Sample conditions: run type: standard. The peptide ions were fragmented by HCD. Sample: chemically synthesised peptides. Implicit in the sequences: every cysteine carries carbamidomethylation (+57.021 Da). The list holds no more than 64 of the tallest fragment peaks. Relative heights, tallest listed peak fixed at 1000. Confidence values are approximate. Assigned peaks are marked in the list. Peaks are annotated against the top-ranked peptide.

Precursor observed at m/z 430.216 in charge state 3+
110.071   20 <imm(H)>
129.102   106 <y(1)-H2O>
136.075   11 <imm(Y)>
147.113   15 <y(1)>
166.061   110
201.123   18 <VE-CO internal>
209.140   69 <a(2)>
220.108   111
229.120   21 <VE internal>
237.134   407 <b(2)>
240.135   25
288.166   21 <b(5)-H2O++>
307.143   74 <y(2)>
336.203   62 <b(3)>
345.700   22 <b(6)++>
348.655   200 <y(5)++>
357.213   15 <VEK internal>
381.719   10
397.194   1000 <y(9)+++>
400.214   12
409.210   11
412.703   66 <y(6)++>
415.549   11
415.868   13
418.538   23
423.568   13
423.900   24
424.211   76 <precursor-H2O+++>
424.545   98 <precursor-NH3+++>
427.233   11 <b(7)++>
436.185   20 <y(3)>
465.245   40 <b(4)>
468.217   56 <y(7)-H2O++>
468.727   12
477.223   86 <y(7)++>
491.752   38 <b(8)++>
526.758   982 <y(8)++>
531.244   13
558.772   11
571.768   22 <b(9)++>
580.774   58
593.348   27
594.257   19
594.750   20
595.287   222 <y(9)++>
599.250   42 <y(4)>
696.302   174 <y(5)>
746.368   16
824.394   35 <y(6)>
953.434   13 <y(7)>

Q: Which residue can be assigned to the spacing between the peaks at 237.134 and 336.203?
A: The difference is 99.069, which corresponds to valine (V), residue mass 99.068.

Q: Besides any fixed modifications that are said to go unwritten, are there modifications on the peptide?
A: No reportable modification.

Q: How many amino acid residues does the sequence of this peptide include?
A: 10 residues long.

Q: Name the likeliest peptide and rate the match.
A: {"VHVEKPYECK": "high"}